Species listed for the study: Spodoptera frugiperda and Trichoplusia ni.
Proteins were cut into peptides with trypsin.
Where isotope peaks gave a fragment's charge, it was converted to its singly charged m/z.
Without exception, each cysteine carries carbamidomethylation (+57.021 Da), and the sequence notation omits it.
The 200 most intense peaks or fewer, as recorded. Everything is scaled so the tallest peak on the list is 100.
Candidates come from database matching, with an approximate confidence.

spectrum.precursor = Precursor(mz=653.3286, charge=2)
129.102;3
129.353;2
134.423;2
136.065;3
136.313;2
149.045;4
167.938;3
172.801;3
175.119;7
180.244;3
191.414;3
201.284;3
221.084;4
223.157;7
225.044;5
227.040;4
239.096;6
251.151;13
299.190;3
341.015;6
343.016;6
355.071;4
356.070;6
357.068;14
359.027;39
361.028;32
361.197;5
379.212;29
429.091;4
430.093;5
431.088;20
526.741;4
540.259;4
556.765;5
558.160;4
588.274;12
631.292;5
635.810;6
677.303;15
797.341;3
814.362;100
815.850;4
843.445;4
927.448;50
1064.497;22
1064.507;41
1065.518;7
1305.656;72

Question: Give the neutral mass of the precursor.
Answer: 1304.643 Da, the result of (m/z minus 1.00728) times 2.

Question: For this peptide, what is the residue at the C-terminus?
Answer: Arginine, i.e. R.

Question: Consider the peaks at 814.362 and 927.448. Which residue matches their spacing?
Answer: The gap equals 113.086 and corresponds to leucine or isoleucine (L/I), which has a residue mass of 113.084.

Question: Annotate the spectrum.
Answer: y1 (175.12), y5 (677.30), y6 (814.36), y7 (927.45), y8 (1064.51), b3 (379.21), y6-17 (797.34), y9-17^2 (588.27), b3-18 (361.20), p (1305.66), int HI-28 (223.16), int HI (251.15), y8 isotope (1065.52)

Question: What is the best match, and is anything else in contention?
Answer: LQHIHQNMER (confidence 0.99)

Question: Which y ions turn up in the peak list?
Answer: y1, y5, y6, y7 and y8.